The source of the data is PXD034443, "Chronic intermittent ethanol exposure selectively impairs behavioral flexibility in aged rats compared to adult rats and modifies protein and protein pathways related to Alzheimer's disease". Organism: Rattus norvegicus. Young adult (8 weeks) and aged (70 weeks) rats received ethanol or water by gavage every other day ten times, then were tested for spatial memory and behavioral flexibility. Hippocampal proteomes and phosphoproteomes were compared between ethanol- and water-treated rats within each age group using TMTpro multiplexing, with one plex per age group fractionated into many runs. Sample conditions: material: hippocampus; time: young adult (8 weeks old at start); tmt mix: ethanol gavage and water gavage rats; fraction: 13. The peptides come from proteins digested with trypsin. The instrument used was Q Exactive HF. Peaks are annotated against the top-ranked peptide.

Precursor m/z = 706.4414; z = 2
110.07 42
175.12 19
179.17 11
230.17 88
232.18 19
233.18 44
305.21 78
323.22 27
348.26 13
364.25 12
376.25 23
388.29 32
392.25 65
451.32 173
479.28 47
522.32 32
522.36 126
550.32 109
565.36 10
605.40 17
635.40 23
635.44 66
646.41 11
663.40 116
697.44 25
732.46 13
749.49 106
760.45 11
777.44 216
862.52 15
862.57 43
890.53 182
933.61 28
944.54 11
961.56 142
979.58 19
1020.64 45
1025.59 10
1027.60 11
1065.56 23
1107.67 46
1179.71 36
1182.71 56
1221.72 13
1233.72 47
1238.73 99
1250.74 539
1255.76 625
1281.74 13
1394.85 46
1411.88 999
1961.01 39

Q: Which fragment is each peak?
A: 451.32 y1, 522.36 y2, 635.44 y3, 749.49 y4, 862.57 y5, 933.61 y6, 1020.64 y7, 392.25 b1, 479.28 b2, 550.32 b3, 663.40 b4, 777.44 b5, 890.53 b6, 961.56 b7, 732.46 y4-17, 944.54 b7-17, 364.25 a1, 522.32 a3, 635.40 a4, 697.44 precursor-18^2+, 1411.88 precursor, 305.21 intact tag

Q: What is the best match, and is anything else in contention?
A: [TMTpro]-SSALNLAK[TMTpro] [very high, 99%]

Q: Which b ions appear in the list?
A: b1, b2, b3, b4, b5, b6 and b7.

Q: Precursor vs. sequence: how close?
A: Calculated m/z 706.4419 implies an error of -0.6 ppm.

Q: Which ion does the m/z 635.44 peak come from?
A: For m/z 635.44, the assignment is y3: the last 3 residues (LAK), charge 1+.